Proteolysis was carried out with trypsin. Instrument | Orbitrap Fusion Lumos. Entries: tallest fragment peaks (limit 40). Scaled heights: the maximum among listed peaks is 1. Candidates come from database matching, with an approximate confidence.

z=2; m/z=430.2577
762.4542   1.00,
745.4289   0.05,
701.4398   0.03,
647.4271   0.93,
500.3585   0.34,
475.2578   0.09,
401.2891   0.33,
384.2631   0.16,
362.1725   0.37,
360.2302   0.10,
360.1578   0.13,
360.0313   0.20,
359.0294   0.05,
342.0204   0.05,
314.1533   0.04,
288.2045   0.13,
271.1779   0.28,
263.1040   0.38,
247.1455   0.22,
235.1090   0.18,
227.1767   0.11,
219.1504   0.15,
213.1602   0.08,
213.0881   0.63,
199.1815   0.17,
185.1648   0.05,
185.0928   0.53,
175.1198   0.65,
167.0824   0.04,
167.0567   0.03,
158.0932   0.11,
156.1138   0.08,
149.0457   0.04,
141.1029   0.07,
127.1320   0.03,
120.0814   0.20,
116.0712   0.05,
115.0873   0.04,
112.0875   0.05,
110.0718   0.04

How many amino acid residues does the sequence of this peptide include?
A total of 7 residues.

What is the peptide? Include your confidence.
  PDFVLIR | 0.99

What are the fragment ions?
y1 at 175.1198; y2 at 288.2045; y3 at 401.2891; y4 at 500.3585; y5 at 647.4271; y6 at 762.4542; b2 at 213.0881; b3 at 360.1578; y1-NH3 at 158.0932; y2-NH3 at 271.1779; y3-NH3 at 384.2631; y6-NH3 at 745.4289; a2 at 185.0928; int VL-CO at 185.1648; int LI-CO at 199.1815; int VL at 213.1602; int FV-CO at 219.1504; int LI at 227.1767; int DF-CO at 235.1090; int FV at 247.1455; int DF at 263.1040; int FVL at 360.2302; int DFV at 362.1725; int DFVL at 475.2578; imm. R-NH3 at 112.0875; imm. F at 120.0814

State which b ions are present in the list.
b2 and b3.

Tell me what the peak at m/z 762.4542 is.
m/z 762.4542 is identified as y6, representing the last 6 residues (DFVLIR), charge 1+.

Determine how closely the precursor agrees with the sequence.
The theoretical value, m/z 430.2554, yields a relative error of +5.2 ppm.

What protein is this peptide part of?
Synapsin-1 (Syn1, O88935), residues 180 to 186; the same sequence is also encoded elsewhere (other genes: 1).